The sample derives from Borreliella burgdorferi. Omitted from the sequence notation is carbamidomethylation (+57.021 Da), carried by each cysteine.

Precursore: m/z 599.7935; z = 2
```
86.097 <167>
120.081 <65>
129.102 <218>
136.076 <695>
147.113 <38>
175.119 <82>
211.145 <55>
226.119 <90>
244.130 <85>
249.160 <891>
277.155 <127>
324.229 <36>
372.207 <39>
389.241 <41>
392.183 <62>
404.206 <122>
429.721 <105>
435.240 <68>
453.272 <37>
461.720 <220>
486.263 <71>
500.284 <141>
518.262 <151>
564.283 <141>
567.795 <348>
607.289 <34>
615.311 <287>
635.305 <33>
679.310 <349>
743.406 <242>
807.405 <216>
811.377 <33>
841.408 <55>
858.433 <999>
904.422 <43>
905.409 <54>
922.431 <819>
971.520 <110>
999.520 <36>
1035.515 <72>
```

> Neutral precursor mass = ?
The m/z less the proton mass (1.00728), all multiplied by 2, is 1197.572 Da.

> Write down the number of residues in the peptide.
9 residues long.

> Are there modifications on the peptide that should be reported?
Yes. Reportable: oxidation on M7.

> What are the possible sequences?
#1 YIDKDEM(ox)LR, probability 0.99

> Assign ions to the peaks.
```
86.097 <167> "immonium L/I"
120.081 <65> "?"
129.102 <218> "?"
136.076 <695> "immonium Y"
147.113 <38> "?"
175.119 <82> "y1"
211.145 <55> "?"
226.119 <90> "?"
244.130 <85> "internal DK"
249.160 <891> "a2"
277.155 <127> "b2"
324.229 <36> "?"
372.207 <39> "y6-64^2+"
389.241 <41> "?"
392.183 <62> "b3"
404.206 <122> "y6^2+"
429.721 <105> "y7-64^2+"
435.240 <68> "y3"
453.272 <37> "?"
461.720 <220> "y7^2+"
486.263 <71> "y8-64^2+"
500.284 <141> "y4-64"
518.262 <151> "y8^2+"
564.283 <141> "y4"
567.795 <348> "precursor-64^2+"
607.289 <34> "?"
615.311 <287> "y5-64"
635.305 <33> "b5"
679.310 <349> "y5"
743.406 <242> "y6-64"
807.405 <216> "y6"
811.377 <33> "?"
841.408 <55> "?"
858.433 <999> "y7-64"
904.422 <43> "y7-18"
905.409 <54> "y7-17"
922.431 <819> "y7"
971.520 <110> "y8-64"
999.520 <36> "?"
1035.515 <72> "y8"
```

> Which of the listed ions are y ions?
y1, y3, y4, y5, y6, y7 and y8.

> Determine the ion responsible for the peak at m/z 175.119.
For m/z 175.119, the assignment is y1: the last residue (R), charge 1+.

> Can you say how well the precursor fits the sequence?
The deviation from the calculated m/z of 599.7923 is +2.1 ppm.